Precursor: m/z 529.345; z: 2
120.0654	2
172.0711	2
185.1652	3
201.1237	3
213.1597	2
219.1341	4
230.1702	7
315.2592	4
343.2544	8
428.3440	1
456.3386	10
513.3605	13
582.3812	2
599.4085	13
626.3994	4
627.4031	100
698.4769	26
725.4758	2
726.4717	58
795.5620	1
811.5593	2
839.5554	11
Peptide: [+229.1629]-LLGNVLVT
ID confidence: 99%
Alternatives: -
Theoretical neutral mass: 1056.6746 Da
Share of listed intensity explained: 97%
Cleavages seen: 7 of 7
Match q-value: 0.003
Measured neutral mass: 1056.675 Da
Specificity: one end was not made by the enzyme
Order not shown by the fragments: none
Explained peaks: {"y1": 120.0654, "int(GN)": 172.0711, "int(VL-CO)": 185.1652, "y2-H2O": 201.1237, "int(VL)": 213.1597, "y2": 219.1341, "whole tag": 230.1702, "a1": 315.2592, "b1": 343.2544, "a2": 428.3440, "b2": 456.3386, "b3": 513.3605, "a4": 599.4085, "b4": 627.4031, "a5": 698.4769, "b5": 726.4717, "a6": 811.5593, "b6": 839.5554}

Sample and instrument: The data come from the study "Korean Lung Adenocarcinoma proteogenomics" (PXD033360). Sample: Homo sapiens. Recorded for this sample: material: lung tissue; clinical group: never-smoker lung adenocarcinoma without EGFR or ALK alteration; extract: tryptic peptides, high-pH reversed-phase fraction, global proteome; fraction: 24. Digestion of the proteins employed trypsin. Spectra from Q Exactive, fragmentation method HCD.